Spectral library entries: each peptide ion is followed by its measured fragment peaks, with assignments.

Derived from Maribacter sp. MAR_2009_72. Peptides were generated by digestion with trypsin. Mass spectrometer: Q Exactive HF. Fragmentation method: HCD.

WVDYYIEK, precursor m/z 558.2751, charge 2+
84.045 9 Imm-E-H2O
84.081 23 Imm-K-NH3
86.097 100 Imm-L/I
101.071 7
102.055 6 Imm-E
110.071 14
120.081 37
129.102 36 y1-H2O
130.065 6
130.086 12 y1-NH3
132.081 8
136.076 32 Imm-Y
147.113 18 y1
157.134 11
159.091 27 Imm-W
170.060 19
175.119 12
185.165 8
186.127 7
187.144 8
200.139 28
204.135 7
228.134 7
241.134 16
242.150 6
258.163 22 a2
276.154 7 y2
317.219 6
389.241 7 y3
442.161 9 internal DYY
457.794 7
476.225 8
505.271 7
639.287 7
660.381 7
673.407 8
715.366 7 y5
830.391 15 y6
887.526 8
929.461 11 y7
P(correct): 99%

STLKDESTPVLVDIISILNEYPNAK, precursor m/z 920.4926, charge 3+
197.129 8 internal PV
201.124 16 y2-NH3
212.103 8 internal PN
218.151 7 y2
229.118 8 internal DI
283.141 9 internal PNA
310.213 9 internal PVL
328.188 19 internal LVD
411.225 7
412.220 9 y4-NH3
429.246 100 y4
471.232 6 b9-H2O 2+
524.309 24 internal PVLVD
529.772 11 b10 2+
561.251 7
586.315 21 b11 2+
592.309 34 y5
635.849 11 b12 2+
674.332 10 b6
693.362 14 b13 2+
721.351 10 y6
818.374 7 y7-NH3
826.391 8
835.394 43 y7
844.402 14 b8-H2O
862.414 30 b8
870.456 6
939.463 15
948.478 48 y8
1022.510 7
1044.547 10
1058.537 42 b10
1061.562 17 y9
1131.568 6 y10-NH3
1148.596 46 y10
1171.620 20 b11
1261.680 28 y11
1270.695 9 b12
1385.717 29 b13
1489.798 9 y13
P(correct): 99%

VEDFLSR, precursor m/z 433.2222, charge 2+
70.066 6
72.081 100 Imm-V
74.060 3
84.045 2 Imm-E-H2O
84.081 5
86.097 26 Imm-L/I
88.039 3 Imm-D
102.055 6 Imm-E
104.053 3
110.071 5
120.081 20 Imm-F
129.102 7
130.086 4
136.076 4
147.113 3
159.113 6
169.097 3
175.120 9 y1
187.108 4
197.092 4
201.123 23 a2
214.118 10
228.135 3
229.118 7 b2
244.165 6
262.151 2 y2
266.648 3
269.107 3
272.620 2
304.092 4
315.202 2
375.236 4 y3
402.248 3
423.235 10
522.304 10 y4
532.286 7
538.265 5
637.328 15 y5
651.346 6
766.374 5 y6
P(correct): 90%